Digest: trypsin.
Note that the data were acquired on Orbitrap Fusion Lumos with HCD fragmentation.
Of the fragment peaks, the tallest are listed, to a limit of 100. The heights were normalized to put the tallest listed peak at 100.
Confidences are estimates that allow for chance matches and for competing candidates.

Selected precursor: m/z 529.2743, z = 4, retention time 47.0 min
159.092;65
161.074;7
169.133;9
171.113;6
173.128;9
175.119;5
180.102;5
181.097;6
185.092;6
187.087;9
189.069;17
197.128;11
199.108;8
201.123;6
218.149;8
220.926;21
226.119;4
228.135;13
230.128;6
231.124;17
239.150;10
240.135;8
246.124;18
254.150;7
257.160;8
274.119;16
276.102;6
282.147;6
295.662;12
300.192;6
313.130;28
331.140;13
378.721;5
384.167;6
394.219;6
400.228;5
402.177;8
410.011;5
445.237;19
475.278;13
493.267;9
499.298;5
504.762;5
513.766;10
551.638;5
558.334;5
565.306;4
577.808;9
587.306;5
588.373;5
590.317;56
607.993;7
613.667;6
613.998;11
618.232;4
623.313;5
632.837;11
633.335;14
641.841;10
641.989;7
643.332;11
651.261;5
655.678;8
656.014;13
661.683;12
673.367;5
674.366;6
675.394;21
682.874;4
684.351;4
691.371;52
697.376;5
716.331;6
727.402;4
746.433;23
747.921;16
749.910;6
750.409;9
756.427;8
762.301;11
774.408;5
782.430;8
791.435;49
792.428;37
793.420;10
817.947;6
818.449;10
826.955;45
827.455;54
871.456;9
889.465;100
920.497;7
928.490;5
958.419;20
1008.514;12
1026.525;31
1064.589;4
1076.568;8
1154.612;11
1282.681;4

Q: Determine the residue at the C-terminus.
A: That is lysine (K).

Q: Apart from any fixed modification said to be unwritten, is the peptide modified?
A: None.

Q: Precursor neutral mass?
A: Neutral mass = 4 × (m/z − 1.00728) = 2113.068 Da.

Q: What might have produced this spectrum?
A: MGSWASLVQKHPTTPSSTAK
Confidence: 99%

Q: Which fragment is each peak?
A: immonium W 159.092, a2 161.074, internal PT-CO 171.113, internal PT-H2O 181.097, internal PS 185.092, b2 189.069, internal PT 199.108, y2-NH3 201.123, y2 218.149, internal VQ 228.135, internal SW-CO 246.124, internal QK 257.160, internal SW 274.119, b3 276.102, y6++ 295.662, internal SLV 300.192, internal GSW-H2O 313.130, internal GSW 331.140, internal QKH 394.219, internal GSWA 402.177, y9++ 445.237, y5 493.267, y10-H2O++ 504.762, y10++ 513.766, y16+++ 551.638, y11++ 577.808, y6 590.317, y17+++ 613.667, y17+++ 13C 613.998, y12-H2O++ 632.837, y12-NH3++ 633.335, y12++ 641.841, y19+++ 661.683, y7 691.371, y14++ 747.921, y8-H2O 774.408, y15-H2O++ 782.430, y15++ 791.435, y16-H2O++ 817.947, y16-NH3++ 818.449, y16++ 826.955, y16++ 13C 827.455, y9-H2O 871.456, y9 889.465, y10-H2O 1008.514, y10 1026.525, y11 1154.612, y12 1282.681

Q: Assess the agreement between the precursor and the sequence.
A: The deviation from the calculated m/z of 529.2729 is +2.6 ppm.

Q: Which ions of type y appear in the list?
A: y2, y5, y6, y7, y9, y10, y11, y12, y14, y15, y16, y17 and y19.

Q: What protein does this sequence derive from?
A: Bromodomain-containing protein 4 (BRD4, O60885), residues 1199 to 1218.

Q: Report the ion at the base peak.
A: At m/z 889.465: y9, corresponding to the last 9 residues (PTTPSSTAK), charge 1+.